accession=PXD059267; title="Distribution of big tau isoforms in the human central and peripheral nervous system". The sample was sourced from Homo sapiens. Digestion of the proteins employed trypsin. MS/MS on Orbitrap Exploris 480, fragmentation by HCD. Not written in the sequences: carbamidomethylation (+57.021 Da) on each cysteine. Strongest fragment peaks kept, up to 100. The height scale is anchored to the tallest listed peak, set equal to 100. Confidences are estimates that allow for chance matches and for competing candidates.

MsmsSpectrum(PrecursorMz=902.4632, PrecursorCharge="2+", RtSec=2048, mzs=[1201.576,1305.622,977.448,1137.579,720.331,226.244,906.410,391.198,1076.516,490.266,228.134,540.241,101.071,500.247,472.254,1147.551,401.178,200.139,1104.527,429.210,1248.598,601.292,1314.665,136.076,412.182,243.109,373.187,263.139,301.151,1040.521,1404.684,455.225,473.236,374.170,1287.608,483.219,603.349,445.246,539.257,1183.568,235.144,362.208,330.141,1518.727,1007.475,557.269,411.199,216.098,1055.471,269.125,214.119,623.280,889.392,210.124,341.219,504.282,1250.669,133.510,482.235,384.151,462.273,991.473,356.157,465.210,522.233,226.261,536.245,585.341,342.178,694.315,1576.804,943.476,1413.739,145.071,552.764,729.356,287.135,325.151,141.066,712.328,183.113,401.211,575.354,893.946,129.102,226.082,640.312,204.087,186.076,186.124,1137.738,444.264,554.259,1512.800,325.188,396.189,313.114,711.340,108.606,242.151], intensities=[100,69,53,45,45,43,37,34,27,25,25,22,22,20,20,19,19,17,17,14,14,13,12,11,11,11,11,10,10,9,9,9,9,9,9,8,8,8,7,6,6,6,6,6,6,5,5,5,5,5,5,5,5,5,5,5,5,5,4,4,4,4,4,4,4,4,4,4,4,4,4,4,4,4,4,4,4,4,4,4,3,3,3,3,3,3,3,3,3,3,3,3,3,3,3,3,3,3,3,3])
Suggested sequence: QVYVLPPPEEEM(+15.99)TKK
Confidence in the match: 0.75
Lower-ranked matches: QVYVLPPP(+15.99)EEEMTKK (prob. 0.05); QVYVLPP(+15.99)PEEEMTKK (prob. 0.05)
The peaks do not settle the modification site.
Labelled peaks, taking the likeliest candidate: 1007.475 y8; 1104.527 y9 +P; 552.764 y9 2+; 1201.576 y10 +P; 601.292 y10 2+; 1314.665 y11 +L; 1413.739 y12 +V; 1576.804 y13 +Y; 228.134 b2 +QV; 391.198 b3 +Y; 490.266 b4 +V; 603.349 b5 +L; 129.102 y1-H2O; 943.476 y8-CH4SO; 1040.521 y9-CH4SO; 1137.579 y10-CH4SO; 1183.568 y10-H2O; 1250.669 y11-CH4SO; 1512.800 y13-CH4SO; 210.124 b2-H2O; 373.187 b3-H2O; 374.170 b3-NH3; 472.254 b4-H2O; 473.236 b4-NH3; 585.341 b5-H2O; 101.071 a1; 200.139 a2; 462.273 a4; 575.354 a5; 893.946 parent-NH3 2+; 362.208 int(VYV); 136.076 immonium Y